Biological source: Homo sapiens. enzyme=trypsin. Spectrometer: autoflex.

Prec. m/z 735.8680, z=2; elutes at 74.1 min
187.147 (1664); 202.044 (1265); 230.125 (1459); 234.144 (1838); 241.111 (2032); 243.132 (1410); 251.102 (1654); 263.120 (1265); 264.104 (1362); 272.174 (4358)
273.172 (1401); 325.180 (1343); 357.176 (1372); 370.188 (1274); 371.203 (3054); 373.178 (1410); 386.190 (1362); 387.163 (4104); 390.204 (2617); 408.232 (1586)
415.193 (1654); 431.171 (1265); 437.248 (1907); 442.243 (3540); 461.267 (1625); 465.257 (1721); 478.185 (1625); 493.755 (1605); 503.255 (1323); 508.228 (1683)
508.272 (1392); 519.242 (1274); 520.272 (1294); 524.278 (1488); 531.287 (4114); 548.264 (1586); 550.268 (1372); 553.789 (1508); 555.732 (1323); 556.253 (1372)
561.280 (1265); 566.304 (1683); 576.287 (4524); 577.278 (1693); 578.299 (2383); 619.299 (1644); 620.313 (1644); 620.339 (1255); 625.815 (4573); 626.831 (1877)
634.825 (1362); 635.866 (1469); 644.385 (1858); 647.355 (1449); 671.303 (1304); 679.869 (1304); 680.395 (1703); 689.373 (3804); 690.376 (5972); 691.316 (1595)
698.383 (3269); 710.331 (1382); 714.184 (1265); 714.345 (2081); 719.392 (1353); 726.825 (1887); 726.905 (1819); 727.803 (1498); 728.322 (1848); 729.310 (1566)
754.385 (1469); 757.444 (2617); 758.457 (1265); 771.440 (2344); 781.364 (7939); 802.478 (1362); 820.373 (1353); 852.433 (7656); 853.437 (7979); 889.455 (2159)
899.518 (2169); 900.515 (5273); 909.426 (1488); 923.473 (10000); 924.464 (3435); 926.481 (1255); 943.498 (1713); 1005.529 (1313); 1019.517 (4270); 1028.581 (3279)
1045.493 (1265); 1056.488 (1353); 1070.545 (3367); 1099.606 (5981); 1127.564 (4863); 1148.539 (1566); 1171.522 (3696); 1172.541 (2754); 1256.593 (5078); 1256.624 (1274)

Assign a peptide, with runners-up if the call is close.
  TIEGFAYLWSGAR, 99%

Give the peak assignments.
390.204: y4 | 576.287: y5 | 689.373: y6 | 852.433: y7 | 923.473: y8 | 1070.545: y9 | 1127.564: y10 | 1256.593: y11 | 548.264: b5 | 619.299: b6 | 373.178: y4-17 | 187.147: a2 | 520.272: a5 | 550.268: internal YLWS | 853.437: y7+i

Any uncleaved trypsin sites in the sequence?
Missed cleavages: none.

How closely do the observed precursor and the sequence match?
The m/z calculates to 735.8724, so the error is -6.0 ppm.